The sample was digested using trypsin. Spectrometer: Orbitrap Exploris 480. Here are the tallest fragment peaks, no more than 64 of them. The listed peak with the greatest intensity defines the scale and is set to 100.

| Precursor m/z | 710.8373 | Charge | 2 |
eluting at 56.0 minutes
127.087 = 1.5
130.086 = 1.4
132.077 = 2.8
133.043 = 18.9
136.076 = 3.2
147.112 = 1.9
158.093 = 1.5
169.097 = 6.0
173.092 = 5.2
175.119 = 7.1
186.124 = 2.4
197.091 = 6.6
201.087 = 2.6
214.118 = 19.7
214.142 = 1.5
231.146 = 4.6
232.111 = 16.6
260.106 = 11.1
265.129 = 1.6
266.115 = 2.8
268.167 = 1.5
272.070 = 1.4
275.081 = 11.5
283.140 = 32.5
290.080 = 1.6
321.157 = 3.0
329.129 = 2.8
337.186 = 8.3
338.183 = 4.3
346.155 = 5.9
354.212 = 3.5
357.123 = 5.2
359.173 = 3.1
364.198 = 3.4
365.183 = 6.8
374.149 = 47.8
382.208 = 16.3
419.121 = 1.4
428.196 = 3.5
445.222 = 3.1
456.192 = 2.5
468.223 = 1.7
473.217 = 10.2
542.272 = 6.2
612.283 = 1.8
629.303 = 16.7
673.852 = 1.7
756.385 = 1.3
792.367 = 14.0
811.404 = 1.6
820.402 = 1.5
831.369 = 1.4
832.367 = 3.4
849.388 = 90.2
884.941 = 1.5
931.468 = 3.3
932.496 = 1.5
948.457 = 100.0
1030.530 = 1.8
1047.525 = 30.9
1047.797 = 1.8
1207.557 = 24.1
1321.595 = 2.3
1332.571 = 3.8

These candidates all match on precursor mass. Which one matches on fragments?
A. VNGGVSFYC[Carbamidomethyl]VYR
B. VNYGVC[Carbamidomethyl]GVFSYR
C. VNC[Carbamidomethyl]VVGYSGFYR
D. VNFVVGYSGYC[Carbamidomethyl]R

C, i.e. VNC[Carbamidomethyl]VVGYSGFYR. The b and y ion matches total 5 for A, 6 for B, 13 for C and 4 for D.

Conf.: very high, 99%
Peak labels:
imm(C(cam))	133.043
imm(Y)	136.076
y1-NH3	158.093
y1	175.119
a2	186.124
b2-NH3	197.091
b2	214.118
internal-C[Carbamidomethyl]V-CO	232.111
internal-C[Carbamidomethyl]V	260.106
internal-NC[Carbamidomethyl]	275.081
y2-NH3	321.157
y2	338.183
a3	346.155
b3-NH3	357.123
internal-C[Carbamidomethyl]VV	359.173
b3	374.149
a4	445.222
b4-NH3	456.192
y3-NH3	468.223
b4	473.217
y4	542.272
b6-NH3	612.283
b6	629.303
b7	792.367
y7-NH3	832.367
y7	849.388
y8	948.457
y9	1047.525
y10	1207.557
y11	1321.595